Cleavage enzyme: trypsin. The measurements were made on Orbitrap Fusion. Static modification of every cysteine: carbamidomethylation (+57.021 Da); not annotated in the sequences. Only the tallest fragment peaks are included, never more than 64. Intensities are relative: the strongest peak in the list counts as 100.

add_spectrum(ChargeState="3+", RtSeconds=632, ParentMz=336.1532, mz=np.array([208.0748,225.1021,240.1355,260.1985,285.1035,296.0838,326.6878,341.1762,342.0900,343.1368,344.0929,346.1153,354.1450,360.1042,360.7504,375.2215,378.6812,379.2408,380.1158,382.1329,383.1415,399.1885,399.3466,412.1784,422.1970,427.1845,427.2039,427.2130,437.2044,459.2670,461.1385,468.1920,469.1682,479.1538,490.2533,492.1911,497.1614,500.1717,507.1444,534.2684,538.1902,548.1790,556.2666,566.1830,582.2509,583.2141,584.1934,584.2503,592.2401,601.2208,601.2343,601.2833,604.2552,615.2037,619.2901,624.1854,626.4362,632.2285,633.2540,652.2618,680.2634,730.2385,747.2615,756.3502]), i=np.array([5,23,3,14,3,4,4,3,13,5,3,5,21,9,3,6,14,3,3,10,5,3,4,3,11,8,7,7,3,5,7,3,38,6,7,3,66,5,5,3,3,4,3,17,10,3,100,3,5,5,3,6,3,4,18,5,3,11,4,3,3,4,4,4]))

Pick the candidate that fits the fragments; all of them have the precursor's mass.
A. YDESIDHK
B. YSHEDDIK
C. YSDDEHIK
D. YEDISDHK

Choose B, YSHEDDIK.

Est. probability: 99%
Fragment annotation: 260.1985: y_2, 375.2215: y_3, 378.6812: y_6 2+, 422.1970: y_7 2+, 490.2533: y_4, 601.2833: y_5-H2O, 619.2901: y_5, 632.2285: b_5, 747.2615: b_6, 756.3502: y_6